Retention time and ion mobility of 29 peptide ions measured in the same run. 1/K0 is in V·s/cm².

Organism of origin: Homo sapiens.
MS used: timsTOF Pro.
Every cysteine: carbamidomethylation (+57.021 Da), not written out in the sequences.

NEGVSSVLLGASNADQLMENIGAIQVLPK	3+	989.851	104.4	1.268
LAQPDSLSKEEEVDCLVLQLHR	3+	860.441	67.7	1.122
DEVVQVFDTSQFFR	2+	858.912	88.7	1.078
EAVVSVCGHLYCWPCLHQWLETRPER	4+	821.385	75.4	1.001
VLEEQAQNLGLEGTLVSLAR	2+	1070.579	84.3	1.253
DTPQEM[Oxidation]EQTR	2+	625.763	14.3	0.902
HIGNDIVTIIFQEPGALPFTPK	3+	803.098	100.6	0.929
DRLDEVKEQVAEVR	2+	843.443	44.2	1.091
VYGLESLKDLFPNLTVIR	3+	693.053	102.2	0.917
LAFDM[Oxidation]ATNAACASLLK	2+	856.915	66.8	1.113
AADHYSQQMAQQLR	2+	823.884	31.9	1.072
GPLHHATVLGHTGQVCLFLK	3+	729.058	49.6	0.940
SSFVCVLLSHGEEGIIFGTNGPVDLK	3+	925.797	97.6	1.159
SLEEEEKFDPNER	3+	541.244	35.5	0.803
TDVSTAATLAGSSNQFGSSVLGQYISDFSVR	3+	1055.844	101.8	1.094
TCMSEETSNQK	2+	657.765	12.5	0.925
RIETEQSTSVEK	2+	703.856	16.9	0.992
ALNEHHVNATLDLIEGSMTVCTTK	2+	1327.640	65.5	1.357
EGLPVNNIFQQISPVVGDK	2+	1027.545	90.5	1.206
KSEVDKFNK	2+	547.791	2.1	0.852
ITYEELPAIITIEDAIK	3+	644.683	102.3	0.929
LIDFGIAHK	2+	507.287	46.1	0.887
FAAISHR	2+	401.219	14.7	0.775
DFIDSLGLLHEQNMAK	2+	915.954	78.4	1.198
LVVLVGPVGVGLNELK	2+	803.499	88.8	1.099
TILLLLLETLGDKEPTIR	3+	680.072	105.6	0.978
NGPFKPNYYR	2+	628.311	28.2	0.944
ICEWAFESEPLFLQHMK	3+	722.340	82.5	1.012
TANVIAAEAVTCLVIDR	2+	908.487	82.0	1.211